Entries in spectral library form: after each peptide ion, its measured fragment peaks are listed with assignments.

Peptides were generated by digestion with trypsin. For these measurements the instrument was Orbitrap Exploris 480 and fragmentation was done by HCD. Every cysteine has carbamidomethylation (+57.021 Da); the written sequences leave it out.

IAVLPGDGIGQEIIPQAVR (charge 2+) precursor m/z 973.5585
-----
  157.133 [82] [a2]
  175.119 [93] [y1]
  185.128 [615] [b2]
  185.165 [60]
  239.176 [208]
  270.109 [107] [int PGD]
  284.197 [907] [b3]
  327.130 [117] [int PGDG]
  369.286 [81] [a4]
  371.120 [57]
  389.130 [125]
  397.281 [59] [b4]
  412.219 [146]
  440.214 [127] [int PGDGI]
  460.204 [58]
  466.208 [101]
  488.198 [56]
  553.304 [74] [y5-NH3]
  570.335 [858] [y5]
  625.292 [53]
  683.419 [200] [y6]
  754.336 [84]
  766.911 [73] [y15-NH3++]
  775.420 [614] [y15++]
  796.503 [142] [y7]
  831.962 [97] [y16++]
  867.420 [126]
  925.545 [144] [y8]
  980.504 [170]
  1053.605 [90] [y9]
  1087.453 [54]
  1093.595 [57] [y10-NH3]
  1110.626 [535] [y10]
  1280.732 [276] [y12]
  1344.554 [54]
  1345.559 [55]
  1395.759 [55] [y13]
  1452.781 [107] [y14]
  1458.644 [63]
  1549.832 [999] [y15]
-----
Confidence: confident

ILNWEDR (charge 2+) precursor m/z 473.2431
-----
  110.071 [94]
  117.057 [98]
  120.081 [234]
  129.102 [165]
  130.065 [384]
  132.102 [77]
  136.076 [143]
  143.118 [132]
  147.113 [47]
  158.092 [51] [y1-NH3]
  159.091 [50] [W immonium]
  170.060 [329]
  171.113 [81]
  173.128 [49]
  175.119 [410] [y1]
  199.181 [604] [a2]
  219.150 [70]
  227.176 [139] [b2]
  228.135 [61] [int LN]
  242.151 [55]
  244.166 [51]
  262.152 [47]
  273.135 [62]
  290.146 [163] [y2]
  322.188 [48]
  333.189 [55]
  404.225 [60]
  419.188 [125] [y3]
  432.133 [75]
  504.279 [58]
  605.268 [298] [y4]
  635.317 [107]
  646.324 [63]
  702.283 [257] [y5-NH3]
  703.347 [160]
  706.354 [106]
  719.310 [999] [y5]
  777.393 [173]
  815.367 [73] [y6-NH3]
  832.394 [419] [y6]
-----
Confidence: confident

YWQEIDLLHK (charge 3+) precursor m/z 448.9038
-----
  110.071 [340] [H immonium]
  119.049 [52]
  120.081 [193]
  129.102 [147] [y1-H2O]
  130.065 [72]
  130.086 [80] [y1-NH3]
  132.081 [77]
  136.076 [999] [Y immonium]
  147.113 [137] [y1]
  156.077 [78]
  159.092 [306] [W immonium]
  170.060 [151]
  187.087 [58]
  191.082 [342]
  201.123 [52] [int ID-CO]
  204.113 [52]
  229.119 [65] [int ID]
  235.108 [107]
  241.083 [54]
  251.151 [121] [int LH]
  258.109 [128] [int QE]
  266.162 [149] [y2-H2O]
  284.172 [369] [y2]
  298.119 [60]
  315.145 [56] [int WQ]
  322.155 [224] [a2]
  350.150 [180] [b2]
  397.256 [131] [y3]
  478.209 [121] [b3]
  479.261 [65] [int DLLH]
  489.274 [99] [y8-H2O++]
  489.771 [135] [y8-NH3++]
  510.339 [150] [y4]
  512.355 [77]
  607.252 [87] [b4]
  607.354 [64] [y5-H2O]
  625.366 [302] [y5]
  633.372 [67]
  738.452 [81] [y6]
  867.496 [92] [y7]
-----
Confidence: confident

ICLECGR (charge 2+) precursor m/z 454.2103
-----
  110.071 [38]
  112.087 [18] [R-NH3 immonium]
  120.081 [23]
  129.102 [48]
  131.118 [301]
  133.043 [90] [C(cam) immonium]
  136.076 [31]
  147.113 [15]
  156.077 [51]
  157.133 [74]
  158.092 [25] [y1-NH3]
  175.119 [68] [y1]
  183.113 [32]
  186.088 [17]
  215.115 [16] [y2-NH3]
  229.101 [32]
  232.141 [50] [y2]
  240.620 [25]
  246.127 [241] [a2]
  257.096 [91]
  269.161 [20]
  274.122 [242] [b2]
  290.082 [15] [int EC]
  347.667 [58]
  375.144 [71] [y3-NH3]
  388.663 [34] [y6-H2O++]
  392.171 [215] [y3]
  397.668 [67] [y6++]
  403.165 [45] [int CLE]
  480.231 [20]
  503.202 [57] [y4-H2O]
  504.184 [21] [y4-NH3]
  521.213 [433] [y4]
  543.290 [15]
  617.272 [20] [y5-NH3]
  634.297 [999] [y5]
  694.325 [45]
  703.317 [24]
  777.301 [56] [y6-NH3]
  794.327 [826] [y6]
-----
Confidence: confident

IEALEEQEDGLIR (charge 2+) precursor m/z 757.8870
-----
  110.071 [185]
  120.081 [129]
  129.102 [150]
  136.076 [188]
  147.113 [95]
  157.133 [67]
  173.128 [178]
  175.119 [411] [y1]
  185.129 [68]
  201.123 [76]
  215.139 [171] [a2]
  228.135 [83]
  243.134 [276] [b2]
  274.188 [999]
  314.171 [242] [b3]
  389.214 [70]
  413.215 [71]
  458.309 [123] [y4]
  512.282 [77]
  601.367 [116]
  641.262 [97]
  644.359 [137]
  669.259 [140]
  702.378 [84] [y6]
  729.452 [73]
  732.407 [247]
  740.407 [200]
  748.865 [88]
  754.347 [67]
  782.343 [105]
  830.436 [110] [y7]
  845.491 [233]
  913.381 [89]
  959.479 [187] [y8]
  982.549 [106]
  1026.468 [65]
  1088.522 [250] [y9]
  1201.608 [107] [y10]
  1240.562 [129]
  1272.644 [170] [y11]
-----
Confidence: confident

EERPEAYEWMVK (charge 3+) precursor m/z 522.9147
-----
  129.102 [97] [y1-H2O]
  130.065 [40]
  130.086 [104] [y1-NH3]
  136.075 [999] [Y immonium]
  147.113 [206] [y1]
  159.091 [198] [W immonium]
  203.121 [42]
  207.113 [39]
  246.181 [212] [y2]
  265.119 [43] [int YE-CO]
  290.132 [53] [int WM-CO]
  293.113 [47] [int YE]
  298.118 [39] [int EW-H2O]
  298.144 [48]
  316.129 [104] [int EW]
  318.127 [95] [int WM]
  377.221 [147] [y3]
  397.183 [321] [b3-H2O]
  415.195 [45] [b3]
  429.159 [62] [int EWM-H2O]
  447.170 [72] [int EWM]
  479.192 [67] [int YEW]
  563.300 [264] [y4]
  595.283 [81]
  623.278 [513] [b5-H2O]
  641.288 [138] [b5]
  648.310 [40]
  666.320 [111]
  674.332 [104] [y5-H2O]
  676.302 [58]
  684.330 [56] [a6]
  692.343 [225] [y5]
  694.314 [427] [b6-H2O]
  712.325 [170] [b6]
  829.383 [77]
  855.406 [107] [y6]
  857.378 [114] [b7-H2O]
  875.388 [57] [b7]
  986.421 [59] [b8-H2O]
  1004.431 [44] [b8]
-----
Confidence: confident